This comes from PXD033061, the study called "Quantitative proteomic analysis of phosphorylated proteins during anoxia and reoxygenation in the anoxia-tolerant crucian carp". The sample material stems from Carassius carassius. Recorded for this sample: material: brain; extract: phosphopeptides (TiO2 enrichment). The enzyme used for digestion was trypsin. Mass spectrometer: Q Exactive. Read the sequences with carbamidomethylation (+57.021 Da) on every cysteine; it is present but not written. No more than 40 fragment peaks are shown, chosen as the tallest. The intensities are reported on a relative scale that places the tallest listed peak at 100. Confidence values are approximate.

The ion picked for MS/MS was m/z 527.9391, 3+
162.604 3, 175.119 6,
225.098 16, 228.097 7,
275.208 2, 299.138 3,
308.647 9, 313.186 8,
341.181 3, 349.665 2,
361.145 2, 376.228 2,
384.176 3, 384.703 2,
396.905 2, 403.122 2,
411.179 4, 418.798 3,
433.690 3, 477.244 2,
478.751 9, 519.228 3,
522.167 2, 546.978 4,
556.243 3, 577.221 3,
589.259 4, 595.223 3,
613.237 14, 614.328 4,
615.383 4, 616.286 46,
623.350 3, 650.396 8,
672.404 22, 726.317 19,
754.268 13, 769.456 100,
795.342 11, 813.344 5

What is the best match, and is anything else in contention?
SHWSDLSPGSGPVKK - near certain, 99%

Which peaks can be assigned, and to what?
225.098	b2
275.208	y2
341.181	int(SGPV)
376.228	y8-H2O++
411.179	b3
556.243	b11++
595.223	b5-H2O
613.237	b5
615.383	y6
672.404	y7
726.317	b6
769.456	y8
795.342	b7-H2O

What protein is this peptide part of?
Hemoglobin subunit alpha (hba, P02018, Carassius auratus), residues 44 to 58 (shared; other genes: 1).

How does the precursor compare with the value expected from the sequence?
The expected m/z is 527.9388, making the error +0.5 ppm.

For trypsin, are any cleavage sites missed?
Cleavage was missed after K14, for a total of 1.

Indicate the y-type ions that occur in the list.
y2, y6, y7 and y8.